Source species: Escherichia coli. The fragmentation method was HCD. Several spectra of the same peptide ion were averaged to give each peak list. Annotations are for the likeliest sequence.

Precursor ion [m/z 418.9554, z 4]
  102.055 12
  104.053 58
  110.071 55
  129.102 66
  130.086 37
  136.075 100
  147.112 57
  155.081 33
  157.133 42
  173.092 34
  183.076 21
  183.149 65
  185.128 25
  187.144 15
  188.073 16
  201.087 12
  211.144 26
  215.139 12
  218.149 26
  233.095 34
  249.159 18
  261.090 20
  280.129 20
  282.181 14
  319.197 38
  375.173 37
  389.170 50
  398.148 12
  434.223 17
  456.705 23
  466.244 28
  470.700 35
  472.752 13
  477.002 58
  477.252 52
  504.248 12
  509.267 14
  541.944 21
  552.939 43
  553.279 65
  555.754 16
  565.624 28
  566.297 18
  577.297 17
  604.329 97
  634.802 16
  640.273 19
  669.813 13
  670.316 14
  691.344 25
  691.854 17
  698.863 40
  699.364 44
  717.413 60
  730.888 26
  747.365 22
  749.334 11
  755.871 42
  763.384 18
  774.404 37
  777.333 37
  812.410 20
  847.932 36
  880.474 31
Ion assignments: y1 at 147.112; y2 at 218.149; y3 at 319.197; y4 at 434.223; y6 at 604.329; y7 at 717.413; y8 at 880.474; y9(2+) at 509.267; y12(2+) at 698.863; y12(3+) at 466.244; y13(2+) at 763.384; y1-H2O at 129.102; y1-NH3 at 130.086; immonium E at 102.055; immonium M at 104.053; immonium H at 110.071; immonium Y at 136.075; y12(2+) 13C at 699.364
Candidate: M[Oxidation]EHELHYIGIDTAK
Probability: 45%
Could also be: MEHELH[Oxidation]YIGIDTAK 45%; MEH[Oxidation]ELHYIGIDTAK 10%
The site of the modification is ambiguous.